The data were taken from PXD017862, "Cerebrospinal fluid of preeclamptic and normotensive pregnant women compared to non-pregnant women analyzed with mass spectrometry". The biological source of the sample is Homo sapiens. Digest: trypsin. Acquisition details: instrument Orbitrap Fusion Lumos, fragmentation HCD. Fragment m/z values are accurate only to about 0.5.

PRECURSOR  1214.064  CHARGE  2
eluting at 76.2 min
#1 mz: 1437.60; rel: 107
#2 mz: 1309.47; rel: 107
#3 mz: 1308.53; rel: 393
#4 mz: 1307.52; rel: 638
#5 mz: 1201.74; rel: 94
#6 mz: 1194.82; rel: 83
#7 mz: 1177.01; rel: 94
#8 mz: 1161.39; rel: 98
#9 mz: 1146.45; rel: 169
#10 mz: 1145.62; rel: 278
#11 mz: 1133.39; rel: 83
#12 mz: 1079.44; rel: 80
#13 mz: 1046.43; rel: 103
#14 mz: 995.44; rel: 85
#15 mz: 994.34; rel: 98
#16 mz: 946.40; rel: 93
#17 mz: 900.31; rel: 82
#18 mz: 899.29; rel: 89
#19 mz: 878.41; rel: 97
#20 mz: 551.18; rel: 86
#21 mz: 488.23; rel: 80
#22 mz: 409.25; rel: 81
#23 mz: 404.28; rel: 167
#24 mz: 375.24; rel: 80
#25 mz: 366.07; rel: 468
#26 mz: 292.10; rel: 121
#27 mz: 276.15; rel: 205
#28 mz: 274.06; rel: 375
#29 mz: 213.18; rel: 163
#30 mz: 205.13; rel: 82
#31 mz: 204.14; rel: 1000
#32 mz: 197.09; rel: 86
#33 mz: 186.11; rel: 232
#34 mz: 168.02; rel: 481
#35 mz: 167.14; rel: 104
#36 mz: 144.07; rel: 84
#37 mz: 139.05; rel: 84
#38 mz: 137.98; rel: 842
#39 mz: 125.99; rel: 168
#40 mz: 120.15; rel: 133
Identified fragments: 409.25: y3 +YVK; 994.34: y8; 1307.52: y11 +PSE; 213.18: b2 +LV; 488.23: b4 +FQ; 878.41: b7 +QFD; 120.15: imm(F); 1308.53: y11 13C
Sequences that fit:
1) LVFQQFDLEPSEGCFYDYVK (fairly confident, 85%)
PTMs: none
Chemical formula: C114H159N23O34S
Calculated mass: 2426.1141 Da
Explained intensity: 21%
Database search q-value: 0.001
Protein: Complement C1r subcomponent (C1R, P00736)
Position in protein: 58-77
Taxon: Homo sapiens
Order not shown by the fragments: L1-V2, F3-Q4, Q5-D7, L8-E9, P10-E12, G13-D17, Y18-K20